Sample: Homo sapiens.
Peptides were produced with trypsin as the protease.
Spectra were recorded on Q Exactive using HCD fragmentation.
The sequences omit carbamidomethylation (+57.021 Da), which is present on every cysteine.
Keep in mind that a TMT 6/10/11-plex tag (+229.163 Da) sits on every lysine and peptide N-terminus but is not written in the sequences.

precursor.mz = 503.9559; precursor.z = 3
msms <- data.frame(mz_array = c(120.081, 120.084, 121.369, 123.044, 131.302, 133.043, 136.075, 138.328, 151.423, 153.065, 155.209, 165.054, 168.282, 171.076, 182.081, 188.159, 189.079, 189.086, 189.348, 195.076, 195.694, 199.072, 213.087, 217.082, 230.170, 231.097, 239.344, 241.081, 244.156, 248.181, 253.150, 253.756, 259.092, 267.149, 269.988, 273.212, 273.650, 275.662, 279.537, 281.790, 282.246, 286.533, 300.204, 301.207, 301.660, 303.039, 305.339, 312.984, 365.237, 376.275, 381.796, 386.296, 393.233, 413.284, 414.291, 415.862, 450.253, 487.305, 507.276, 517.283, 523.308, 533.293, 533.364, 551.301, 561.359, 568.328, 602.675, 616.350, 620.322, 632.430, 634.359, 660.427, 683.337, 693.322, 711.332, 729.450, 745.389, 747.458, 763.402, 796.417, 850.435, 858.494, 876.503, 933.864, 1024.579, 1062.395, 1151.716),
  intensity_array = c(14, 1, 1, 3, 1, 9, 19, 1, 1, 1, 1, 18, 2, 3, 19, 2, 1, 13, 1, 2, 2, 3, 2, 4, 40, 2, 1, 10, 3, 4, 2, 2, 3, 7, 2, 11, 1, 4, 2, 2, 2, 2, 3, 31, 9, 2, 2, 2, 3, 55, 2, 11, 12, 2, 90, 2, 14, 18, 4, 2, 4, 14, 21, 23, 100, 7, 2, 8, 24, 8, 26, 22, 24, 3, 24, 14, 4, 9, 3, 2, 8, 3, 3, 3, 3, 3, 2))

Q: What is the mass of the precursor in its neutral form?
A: Taking the proton mass 1.00728 off the m/z and then multiplying by 3 gives 1508.846 Da.

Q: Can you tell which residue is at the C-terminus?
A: That is lysine (K).

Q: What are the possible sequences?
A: ALFVSEEEK (99%)

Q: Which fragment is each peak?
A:
  120.081 immonium F
  189.086 internal SE-28
  199.072 internal SE-18
  217.082 internal SE
  230.170 intact tag
  231.097 internal EE-28
  241.081 internal EE-18
  244.156 y2-18^2+
  259.092 internal EE
  273.212 a1
  301.207 b1
  376.275 y1
  386.296 a2
  414.291 b2
  487.305 y2-18
  533.364 a3
  561.359 b3
  616.350 y3-18
  632.430 a4
  634.359 y3
  660.427 b4
  729.450 b5-18
  745.389 y4-18
  747.458 b5
  763.402 y4
  850.435 y5
  858.494 b6-18
  876.503 b6

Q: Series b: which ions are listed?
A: b1, b2, b3, b4, b5 and b6.

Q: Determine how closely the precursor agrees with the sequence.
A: Calc. m/z 503.9570, error -2.2 ppm.

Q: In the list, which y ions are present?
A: y1, y3, y4 and y5.